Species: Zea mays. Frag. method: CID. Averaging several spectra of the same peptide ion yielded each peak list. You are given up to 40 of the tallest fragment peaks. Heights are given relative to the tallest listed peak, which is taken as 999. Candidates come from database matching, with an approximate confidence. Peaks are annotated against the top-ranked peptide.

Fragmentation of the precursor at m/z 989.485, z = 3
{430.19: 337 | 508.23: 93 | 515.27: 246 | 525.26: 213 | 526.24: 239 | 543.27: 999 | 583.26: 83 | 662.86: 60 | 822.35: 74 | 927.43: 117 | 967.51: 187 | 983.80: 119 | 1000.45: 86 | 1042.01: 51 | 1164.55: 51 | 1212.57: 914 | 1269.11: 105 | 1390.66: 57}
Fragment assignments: 543.27 = b5, 1212.57 = y22 2+, 430.19 = b4, 515.27 = a5, 526.24 = b5-NH3, 525.26 = b5-H2O, 967.51 = y9, 983.80 = p-NH3 3+, 927.43 = y25 3+, 1269.11 = y23 2+, 1000.45 = b18 2+, 662.86 = y12 2+, 1390.66 = y25 2+
Possible peptides:
#1 SVDQLPMNVGDAHYDPLFPFGFGLTTK | 60%
#2 other | 40%